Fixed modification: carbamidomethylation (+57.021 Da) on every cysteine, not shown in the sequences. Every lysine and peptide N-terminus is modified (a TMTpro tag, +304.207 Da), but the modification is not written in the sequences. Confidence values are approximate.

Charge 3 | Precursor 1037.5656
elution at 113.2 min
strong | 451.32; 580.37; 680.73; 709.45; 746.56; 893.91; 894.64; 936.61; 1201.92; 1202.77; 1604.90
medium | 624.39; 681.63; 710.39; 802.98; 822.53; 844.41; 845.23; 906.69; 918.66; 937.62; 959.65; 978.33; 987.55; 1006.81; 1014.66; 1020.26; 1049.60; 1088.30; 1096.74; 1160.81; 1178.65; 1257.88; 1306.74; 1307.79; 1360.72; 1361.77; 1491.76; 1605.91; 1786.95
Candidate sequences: {"NSLVAEEAELMITVQELNLEEK": "almost certain"}
Mods: only the fixed ones
Monoisotopic mass: 3109.6714 Da
Precursor error: +1.2 ppm
Backbone bonds with an ion: 12 of 21
From protein: [F-actin]-monooxygenase MICAL1 (MICAL1, Q8TDZ2)
Taxon: Homo sapiens
Ions assigned: 451.32 y1; 580.37 y2; 624.39 b9(2+); 709.45 y3; 710.39 y3 M+1; 746.56 b11(2+); 802.98 b12(2+); 822.53 y4; 844.41 b13-18(2+); 893.91 b14-18(2+); 936.61 y5; 937.62 y5 M+1; 1049.60 y6; 1088.30 b17(2+) or y16-18(2+); 1178.65 y7; 1201.92 b19(2+); 1306.74 y8; 1307.79 y8 M+1; 1360.72 b10; 1361.77 b10 M+1; 1491.76 b11; 1604.90 b12; 1605.91 b12 M+1; 1786.95 b14-18

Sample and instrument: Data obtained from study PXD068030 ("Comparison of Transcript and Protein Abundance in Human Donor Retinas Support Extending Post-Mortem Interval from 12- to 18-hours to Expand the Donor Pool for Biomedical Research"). Organism of origin: Homo sapiens. Sample conditions: material: retina (macular punch inferior to fovea); mixed in multiplex: post-mortem interval 12 h and 18 h, 7 donors; fraction: high pH fraction 23% acetonitrile. Digestion was done with trypsin. These are CID spectra acquired on Orbitrap Eclipse. Fragment m/z values are accurate only to about 0.5.